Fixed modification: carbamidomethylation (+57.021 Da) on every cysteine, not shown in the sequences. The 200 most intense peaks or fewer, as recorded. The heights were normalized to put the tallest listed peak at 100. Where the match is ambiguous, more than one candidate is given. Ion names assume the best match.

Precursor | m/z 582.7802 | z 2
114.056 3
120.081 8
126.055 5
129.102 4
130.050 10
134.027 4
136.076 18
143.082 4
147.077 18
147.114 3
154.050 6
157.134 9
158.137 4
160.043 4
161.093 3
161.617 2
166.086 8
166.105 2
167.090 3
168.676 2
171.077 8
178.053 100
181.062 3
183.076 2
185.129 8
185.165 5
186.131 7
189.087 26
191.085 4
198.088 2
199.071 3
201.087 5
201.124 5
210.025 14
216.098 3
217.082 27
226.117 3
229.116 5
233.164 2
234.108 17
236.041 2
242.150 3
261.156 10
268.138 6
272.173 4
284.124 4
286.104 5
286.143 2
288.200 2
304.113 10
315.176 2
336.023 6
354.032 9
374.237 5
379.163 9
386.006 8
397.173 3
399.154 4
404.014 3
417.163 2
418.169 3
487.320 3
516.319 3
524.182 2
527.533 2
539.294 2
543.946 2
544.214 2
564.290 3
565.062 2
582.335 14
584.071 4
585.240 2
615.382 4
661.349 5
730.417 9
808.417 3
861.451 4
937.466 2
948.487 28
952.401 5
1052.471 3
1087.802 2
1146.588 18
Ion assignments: 129.102 y1-H2O, 147.114 y1, 189.087 a2, 199.071 b2-H2O, 217.082 b2, 261.156 y2, 286.104 b3-H2O, 304.113 b3, 374.237 y3, 487.320 y4, 615.382 y5, 730.417 y6, 861.451 y7, 948.487 y8
ID: SESMDQLLNK (firm)
Modified residues: none; Mass error: -2.9 ppm; Protein match: Ataxin-2 (ATXN2, Q99700); Protein positions: 812-821; Measured neutral mass: 1163.546 Da; Specificity: one end was not made by the enzyme

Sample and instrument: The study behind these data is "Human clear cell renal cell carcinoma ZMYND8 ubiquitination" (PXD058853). The sample was obtained from Homo sapiens. Recorded for this sample: strain: HEK293T; material: cell lysate immunoprecipitate; genotype: overexpression of tagged ZMYND8, ubiquitin and SPOP. Proteins were digested with trypsin. The mass spectrometer was LTQ Orbitrap Elite. Note that fragments of known charge are reported as if singly charged.